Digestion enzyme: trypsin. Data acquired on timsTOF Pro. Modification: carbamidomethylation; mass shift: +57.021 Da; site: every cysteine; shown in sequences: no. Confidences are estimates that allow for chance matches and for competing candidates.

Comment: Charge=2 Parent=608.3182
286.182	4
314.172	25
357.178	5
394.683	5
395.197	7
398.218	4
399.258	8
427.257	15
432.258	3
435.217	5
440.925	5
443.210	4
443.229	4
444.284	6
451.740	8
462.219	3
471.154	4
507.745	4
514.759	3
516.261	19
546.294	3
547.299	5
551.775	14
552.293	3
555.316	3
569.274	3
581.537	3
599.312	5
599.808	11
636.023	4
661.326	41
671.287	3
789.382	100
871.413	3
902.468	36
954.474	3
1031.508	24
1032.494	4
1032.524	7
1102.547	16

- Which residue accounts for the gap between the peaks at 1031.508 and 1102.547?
  Here the gap is 71.039, a match for alanine (A) with its residue mass of 71.037.

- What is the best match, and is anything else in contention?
    LAEIQDNSIGR [confident, 99%]

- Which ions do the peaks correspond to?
  b3 at 314.172; internal IQD at 357.178; y7²⁺ at 395.197; a4 at 399.258; b4 at 427.257; y4 at 432.258; y8-NH3²⁺ at 443.229; y8²⁺ at 451.740; y9-NH3²⁺ at 507.745; y9²⁺ at 516.261; y5 at 546.294; y10²⁺ at 551.775; b5 at 555.316; p-H2O²⁺ at 599.312; p-NH3²⁺ at 599.808; y6 at 661.326; y7 at 789.382; b8 at 871.413; y8 at 902.468; y9 at 1031.508; y10 at 1102.547

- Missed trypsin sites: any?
  No site was missed.

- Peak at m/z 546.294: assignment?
  You are looking at y5 at m/z 546.294, which corresponds to the last 5 residues (NSIGR), charge 1+.

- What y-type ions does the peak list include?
  y4, y5, y6, y7, y8, y9 and y10.

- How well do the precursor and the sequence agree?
  The m/z calculates to 608.3200, so the error is -3.0 ppm.